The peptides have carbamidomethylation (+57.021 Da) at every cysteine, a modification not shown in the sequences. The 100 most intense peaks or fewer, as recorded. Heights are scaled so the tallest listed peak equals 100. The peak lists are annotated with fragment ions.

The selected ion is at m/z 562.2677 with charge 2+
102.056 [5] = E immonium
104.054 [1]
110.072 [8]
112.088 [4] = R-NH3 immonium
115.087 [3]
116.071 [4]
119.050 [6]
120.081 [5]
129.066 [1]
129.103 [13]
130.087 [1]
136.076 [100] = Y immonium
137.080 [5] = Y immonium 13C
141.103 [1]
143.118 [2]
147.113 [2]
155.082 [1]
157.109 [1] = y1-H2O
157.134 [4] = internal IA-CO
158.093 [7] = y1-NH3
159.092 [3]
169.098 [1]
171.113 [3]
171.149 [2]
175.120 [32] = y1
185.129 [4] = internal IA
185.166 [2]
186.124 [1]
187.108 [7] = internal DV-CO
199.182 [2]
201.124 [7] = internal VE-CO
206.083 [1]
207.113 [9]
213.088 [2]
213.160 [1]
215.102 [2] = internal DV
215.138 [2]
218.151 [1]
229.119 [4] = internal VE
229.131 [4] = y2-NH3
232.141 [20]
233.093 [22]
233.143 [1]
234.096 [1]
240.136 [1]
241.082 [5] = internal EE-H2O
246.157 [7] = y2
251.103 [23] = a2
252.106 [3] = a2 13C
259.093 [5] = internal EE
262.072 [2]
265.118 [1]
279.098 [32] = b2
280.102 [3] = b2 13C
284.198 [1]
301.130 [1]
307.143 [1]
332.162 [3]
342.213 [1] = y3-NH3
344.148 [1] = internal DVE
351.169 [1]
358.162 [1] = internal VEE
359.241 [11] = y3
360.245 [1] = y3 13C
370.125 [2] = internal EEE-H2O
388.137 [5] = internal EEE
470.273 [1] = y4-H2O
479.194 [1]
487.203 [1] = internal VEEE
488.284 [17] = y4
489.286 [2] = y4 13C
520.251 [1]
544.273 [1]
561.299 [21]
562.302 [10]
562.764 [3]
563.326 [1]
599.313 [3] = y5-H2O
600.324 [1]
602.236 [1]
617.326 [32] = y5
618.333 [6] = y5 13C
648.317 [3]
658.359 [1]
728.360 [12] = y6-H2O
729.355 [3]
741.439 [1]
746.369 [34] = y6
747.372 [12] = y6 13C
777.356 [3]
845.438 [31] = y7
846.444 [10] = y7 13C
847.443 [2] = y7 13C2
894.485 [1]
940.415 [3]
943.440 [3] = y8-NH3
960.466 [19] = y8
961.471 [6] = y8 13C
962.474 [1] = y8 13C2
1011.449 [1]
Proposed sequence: YDVEEEIAR - 99%
Modified residues: none
Elemental formula: C48H74N12O19
Intensity explained: 71%
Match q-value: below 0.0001
Protein: Adenylosuccinate synthetase (NCU09789, Q7S604)
Precursor neutral mass: 1122.521 Da

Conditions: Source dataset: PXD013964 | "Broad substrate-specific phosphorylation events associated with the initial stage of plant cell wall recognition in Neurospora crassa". Sample origin: Neurospora crassa. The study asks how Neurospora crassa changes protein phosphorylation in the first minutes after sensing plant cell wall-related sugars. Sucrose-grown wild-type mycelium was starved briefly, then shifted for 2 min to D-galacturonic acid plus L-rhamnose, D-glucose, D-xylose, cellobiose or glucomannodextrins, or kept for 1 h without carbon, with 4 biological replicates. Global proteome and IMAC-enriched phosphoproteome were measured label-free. Recorded for this sample: strain: FGSC 2489; genotype: wild type; medium: Vogel's salts, pre-grown on 2% sucrose; treatment: cellobiose; dose: 0.5%; time: 2 minute. Digestion protease: trypsin. The instrument in this experiment was Q Exactive.